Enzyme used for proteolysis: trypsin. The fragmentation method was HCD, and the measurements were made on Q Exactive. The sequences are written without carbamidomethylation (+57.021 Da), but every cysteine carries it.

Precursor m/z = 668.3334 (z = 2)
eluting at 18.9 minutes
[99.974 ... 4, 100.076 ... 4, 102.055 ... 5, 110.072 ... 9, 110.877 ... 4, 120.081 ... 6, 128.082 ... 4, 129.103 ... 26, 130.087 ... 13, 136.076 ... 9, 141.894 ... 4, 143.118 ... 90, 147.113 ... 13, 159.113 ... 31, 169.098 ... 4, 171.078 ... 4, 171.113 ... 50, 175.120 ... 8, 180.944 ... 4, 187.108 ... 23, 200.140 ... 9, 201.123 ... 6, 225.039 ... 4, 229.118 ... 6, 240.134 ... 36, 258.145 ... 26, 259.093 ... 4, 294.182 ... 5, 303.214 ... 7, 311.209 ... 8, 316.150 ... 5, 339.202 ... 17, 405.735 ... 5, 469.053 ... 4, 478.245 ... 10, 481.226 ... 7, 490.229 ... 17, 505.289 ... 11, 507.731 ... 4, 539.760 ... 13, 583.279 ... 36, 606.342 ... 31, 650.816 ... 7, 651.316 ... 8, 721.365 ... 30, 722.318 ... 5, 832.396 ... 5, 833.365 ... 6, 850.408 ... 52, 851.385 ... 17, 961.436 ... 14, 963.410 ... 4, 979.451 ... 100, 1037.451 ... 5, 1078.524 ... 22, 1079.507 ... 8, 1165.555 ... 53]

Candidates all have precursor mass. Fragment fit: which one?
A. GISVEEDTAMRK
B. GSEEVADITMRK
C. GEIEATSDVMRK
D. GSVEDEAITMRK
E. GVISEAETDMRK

A, peptide GISVEEDTAMRK.

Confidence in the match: secure, 99%
Annotated peaks: {"y8": 979.451, "a2": 143.118, "y10": 1165.555, "y7": 850.408, "b2": 171.113, "y10++": 583.279, "b3-H2O": 240.134, "y5": 606.342, "int. SV-CO": 159.113, "y6": 721.365, "b3": 258.145, "y1-H2O": 129.103, "int. SV": 187.108, "y9": 1078.524, "y8++": 490.229, "b4-H2O": 339.202, "y8-H2O": 961.436, "y9++": 539.760, "y1-NH3": 130.087, "y1": 147.113, "y4": 505.289, "y2": 303.214, "y8-H2O++": 481.226, "int. IS": 201.123, "int. VE": 229.118, "int. SVE": 316.150, "Imm-E": 102.055, "y7-H2O": 832.396, "int. SV-H2O": 169.098, "int. EE": 259.093}